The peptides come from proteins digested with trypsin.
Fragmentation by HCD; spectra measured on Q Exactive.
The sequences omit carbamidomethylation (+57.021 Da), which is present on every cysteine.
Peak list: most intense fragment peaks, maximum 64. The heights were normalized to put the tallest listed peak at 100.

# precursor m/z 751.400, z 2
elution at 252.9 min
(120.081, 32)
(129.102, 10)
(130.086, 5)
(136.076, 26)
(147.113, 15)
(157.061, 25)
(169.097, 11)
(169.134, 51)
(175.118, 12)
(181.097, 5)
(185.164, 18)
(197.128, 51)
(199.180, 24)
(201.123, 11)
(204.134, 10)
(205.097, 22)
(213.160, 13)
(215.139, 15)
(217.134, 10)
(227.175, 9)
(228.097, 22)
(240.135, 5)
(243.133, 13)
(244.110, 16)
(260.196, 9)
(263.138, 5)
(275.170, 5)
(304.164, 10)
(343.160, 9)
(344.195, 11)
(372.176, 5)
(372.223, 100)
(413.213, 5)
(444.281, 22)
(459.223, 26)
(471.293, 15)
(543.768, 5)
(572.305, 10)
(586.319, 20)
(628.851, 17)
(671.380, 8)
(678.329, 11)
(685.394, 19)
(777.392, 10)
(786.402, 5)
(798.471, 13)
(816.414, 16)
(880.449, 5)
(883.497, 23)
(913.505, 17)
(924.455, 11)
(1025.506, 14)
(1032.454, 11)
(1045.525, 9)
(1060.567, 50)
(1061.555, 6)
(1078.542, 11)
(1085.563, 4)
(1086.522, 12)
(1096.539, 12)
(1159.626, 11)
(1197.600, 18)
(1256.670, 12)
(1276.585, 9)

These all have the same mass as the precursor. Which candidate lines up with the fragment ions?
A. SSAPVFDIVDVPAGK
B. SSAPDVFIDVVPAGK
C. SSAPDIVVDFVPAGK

(A)

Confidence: near certain
Peak labels: 147.113 (y1); 204.134 (y2); 275.170 (y3); 372.223 (y4); 471.293 (y5); 586.319 (y6); 685.394 (y7); 798.471 (y8); 913.505 (y9); 1060.567 (y10); 1159.626 (y11); 1256.670 (y12); 628.851 (y12++); 343.160 (b4); 129.102 (y1-H2O); 130.086 (y1-NH3); 157.061 (b2-H2O); 228.097 (b3-H2O); 344.195 (int PVF); 459.223 (int PVFD); 572.305 (int PVFDI); 671.380 (int PVFDIV); 120.081 (Imm-F)